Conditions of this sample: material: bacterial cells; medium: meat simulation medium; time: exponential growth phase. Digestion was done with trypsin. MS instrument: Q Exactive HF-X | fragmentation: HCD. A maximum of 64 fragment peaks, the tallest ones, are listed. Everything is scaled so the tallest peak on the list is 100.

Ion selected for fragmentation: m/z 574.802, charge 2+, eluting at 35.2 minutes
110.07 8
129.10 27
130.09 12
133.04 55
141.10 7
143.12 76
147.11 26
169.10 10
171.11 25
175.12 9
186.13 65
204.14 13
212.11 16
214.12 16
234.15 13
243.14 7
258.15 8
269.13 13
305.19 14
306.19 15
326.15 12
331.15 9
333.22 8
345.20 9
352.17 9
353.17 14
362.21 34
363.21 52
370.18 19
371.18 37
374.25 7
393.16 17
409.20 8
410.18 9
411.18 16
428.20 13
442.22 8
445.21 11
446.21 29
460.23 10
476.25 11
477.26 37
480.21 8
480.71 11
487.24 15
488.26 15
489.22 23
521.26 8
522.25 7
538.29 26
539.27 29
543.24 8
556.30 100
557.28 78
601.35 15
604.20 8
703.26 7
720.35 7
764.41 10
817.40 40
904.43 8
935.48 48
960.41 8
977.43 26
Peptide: NVGNYLAQNR (fairly confident, 90%)
Monoisotopic mass: 1147.5734 Da | Intensity explained: 13% | Backbone bonds with an ion: 5 of 9 | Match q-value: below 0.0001 | Protein's organism: Leuconostoc gasicomitatum
Interpreted peaks:
175.12,y1
186.13,a2
214.12,b2
488.26,y4
601.35,y5
764.41,y6
935.48,y8